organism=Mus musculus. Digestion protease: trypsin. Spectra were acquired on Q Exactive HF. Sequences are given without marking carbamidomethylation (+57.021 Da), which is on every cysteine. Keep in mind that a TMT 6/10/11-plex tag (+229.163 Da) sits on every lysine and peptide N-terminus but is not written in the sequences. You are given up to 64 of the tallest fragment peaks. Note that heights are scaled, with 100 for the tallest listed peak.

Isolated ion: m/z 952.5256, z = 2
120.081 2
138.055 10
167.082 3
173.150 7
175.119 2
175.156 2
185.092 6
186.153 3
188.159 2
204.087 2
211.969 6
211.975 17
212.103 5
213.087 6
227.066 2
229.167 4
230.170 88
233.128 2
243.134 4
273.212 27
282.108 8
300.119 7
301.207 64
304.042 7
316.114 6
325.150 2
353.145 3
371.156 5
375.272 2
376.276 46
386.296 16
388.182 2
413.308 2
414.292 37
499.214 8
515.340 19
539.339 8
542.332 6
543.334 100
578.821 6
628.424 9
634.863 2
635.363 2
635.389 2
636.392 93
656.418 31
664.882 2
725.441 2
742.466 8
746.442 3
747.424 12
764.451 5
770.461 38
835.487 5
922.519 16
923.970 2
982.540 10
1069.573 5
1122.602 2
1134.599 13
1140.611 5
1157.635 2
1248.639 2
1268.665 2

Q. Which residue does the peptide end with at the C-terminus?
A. That is lysine (K).

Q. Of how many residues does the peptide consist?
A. Its length is 13 residues.

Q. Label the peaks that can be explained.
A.
mz,ion
376.276,y1
539.339,y2
636.392,y3
764.451,y4
835.487,y5
922.519,y6
1134.599,y8
1248.639,y9
301.207,b1
414.292,b2
543.334,b3
656.418,b4
770.461,b5
982.540,b7
1069.573,b8
1140.611,b9
1268.665,b10
746.442,y4-H2O
747.424,y4-NH3
1122.602,b9-H2O
273.212,a1
386.296,a2
515.340,a3
628.424,a4
742.466,a5
185.092,internal-PD-CO
212.103,internal-NP
213.087,internal-PD
243.134,internal-IE
282.108,internal-PDS-H2O
300.119,internal-PDS
371.156,internal-PDSA
499.214,internal-PDSAQ
230.170,tag ion

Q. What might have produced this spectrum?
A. AIEINPDSAQPYK
Estimated probability: 99%